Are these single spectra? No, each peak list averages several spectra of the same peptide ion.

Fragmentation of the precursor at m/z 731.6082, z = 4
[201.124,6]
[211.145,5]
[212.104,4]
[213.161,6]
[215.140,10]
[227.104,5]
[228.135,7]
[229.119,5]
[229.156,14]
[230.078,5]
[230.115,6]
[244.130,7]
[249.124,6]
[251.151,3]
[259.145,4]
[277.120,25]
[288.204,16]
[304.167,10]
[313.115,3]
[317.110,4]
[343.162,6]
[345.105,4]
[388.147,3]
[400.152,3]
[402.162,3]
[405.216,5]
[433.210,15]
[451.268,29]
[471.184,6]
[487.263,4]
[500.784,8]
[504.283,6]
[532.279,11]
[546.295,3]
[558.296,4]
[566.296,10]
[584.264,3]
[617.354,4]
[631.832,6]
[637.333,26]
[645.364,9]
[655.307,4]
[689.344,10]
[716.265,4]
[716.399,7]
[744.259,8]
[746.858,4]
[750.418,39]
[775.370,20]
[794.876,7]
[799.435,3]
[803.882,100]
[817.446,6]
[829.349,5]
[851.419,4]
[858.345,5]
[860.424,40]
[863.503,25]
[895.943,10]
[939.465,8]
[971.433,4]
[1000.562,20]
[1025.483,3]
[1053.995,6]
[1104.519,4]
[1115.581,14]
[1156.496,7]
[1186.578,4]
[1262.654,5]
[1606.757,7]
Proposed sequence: GVFEVLATGGDSALGGDDFDHLLADYIR
Estimated confidence: 0.99
Mods: none; Chemical formula: C130H195N33O44; Explained intensity: 84%; Backbone bonds with an ion: 23 of 27; From protein: Chaperone protein HscA (hscA, P0A6Z1); Position in protein: 223-250; Protein's organism: Escherichia coli; Residues whose order the peaks leave open: G1-F3, G10-D11, I27-R28
Annotation:
201.124 EV-CO internal
212.104 ATG-H2O internal
213.161 VL internal
228.135 LGG internal
229.119 EV internal
230.078 GGD internal
230.115 ATG internal
249.124 FE-CO internal
251.151 HL internal
277.120 FE internal
288.204 y2
304.167 b3
317.110 GGDS internal
343.162 LGGD internal
345.105 GGDD internal
405.216 a4
433.210 b4
451.268 y3
500.784 y8++
504.283 a5
532.279 b5
558.296 y9++
566.296 y4
631.832 y10++
637.333 y5
645.364 b6
689.344 y11++
716.399 b7
746.858 y12++
750.418 y6
775.370 y13++
794.876 y14-H2O++
799.435 b8-H2O
803.882 y14++
817.446 b8
851.419 y15-H2O++
860.424 y15++
863.503 y7
895.943 y16++
939.465 y17++
1000.562 y8
1025.483 y19++
1053.995 y20++
1104.519 y21++
1115.581 y9
1186.578 b13-H2O
1262.654 y10
1606.757 y14

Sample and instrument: The material is from Escherichia coli. Fragmentation by HCD.